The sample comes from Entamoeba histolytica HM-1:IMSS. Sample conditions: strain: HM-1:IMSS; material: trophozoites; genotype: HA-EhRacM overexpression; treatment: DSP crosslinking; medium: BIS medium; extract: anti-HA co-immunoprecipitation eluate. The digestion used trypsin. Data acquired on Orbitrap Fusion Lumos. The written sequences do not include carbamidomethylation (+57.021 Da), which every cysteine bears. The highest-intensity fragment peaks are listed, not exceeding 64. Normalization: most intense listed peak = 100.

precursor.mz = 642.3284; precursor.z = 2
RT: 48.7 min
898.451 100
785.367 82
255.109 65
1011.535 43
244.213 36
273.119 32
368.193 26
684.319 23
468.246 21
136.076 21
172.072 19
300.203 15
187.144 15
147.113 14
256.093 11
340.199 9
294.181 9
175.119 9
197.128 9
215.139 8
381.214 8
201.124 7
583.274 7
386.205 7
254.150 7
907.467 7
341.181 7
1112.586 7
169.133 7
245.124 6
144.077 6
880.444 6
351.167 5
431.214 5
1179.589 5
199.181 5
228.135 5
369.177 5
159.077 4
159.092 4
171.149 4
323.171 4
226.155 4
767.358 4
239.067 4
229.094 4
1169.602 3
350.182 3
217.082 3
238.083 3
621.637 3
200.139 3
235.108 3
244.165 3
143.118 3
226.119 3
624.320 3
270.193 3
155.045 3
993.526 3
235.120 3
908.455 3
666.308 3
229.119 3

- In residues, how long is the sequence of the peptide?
  12 residues in total.

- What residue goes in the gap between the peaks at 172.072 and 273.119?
  gap=101.047; residue=threonine (T); residue mass=101.048

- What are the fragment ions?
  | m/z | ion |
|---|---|
| 144.077 | a2 |
| 147.113 | y1 |
| 155.045 | b2-NH3 |
| 159.077 | internal-GT |
| 172.072 | b2 |
| 187.144 | internal-TI-CO |
| 197.128 | internal-TI-H2O |
| 215.139 | internal-TI |
| 217.082 | internal-TD |
| 235.108 | internal-SF |
| 245.124 | a3 |
| 255.109 | b3-H2O |
| 256.093 | b3-NH3 |
| 273.119 | b3 |
| 294.181 | y2 |
| 368.193 | b4-H2O |
| 369.177 | b4-NH3 |
| 381.214 | y3 |
| 386.205 | b4 |
| 431.214 | internal-ITTD |
| 468.246 | y4 |
| 583.274 | y5 |
| 666.308 | y6-H2O |
| 684.319 | y6 |
| 767.358 | y7-H2O |
| 785.367 | y7 |
| 880.444 | y8-H2O |
| 898.451 | y8 |
| 993.526 | y9-H2O |
| 1011.535 | y9 |
| 1112.586 | y10 |
| 1169.602 | y11 |

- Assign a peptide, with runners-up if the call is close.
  {"NGTIITTDSSFK": "very strong"}

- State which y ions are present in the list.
  y1, y2, y3, y4, y5, y6, y7, y8, y9, y10 and y11.

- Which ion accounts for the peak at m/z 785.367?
  The peak at m/z 785.367 is assigned to y7, which represents the last 7 residues (TTDSSFK), charge 1+.

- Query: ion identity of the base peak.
  m/z 898.451 is y8: the last 8 residues (ITTDSSFK), charge 1+.

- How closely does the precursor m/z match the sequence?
  Calculated m/z: 642.3275; error: +1.4 ppm.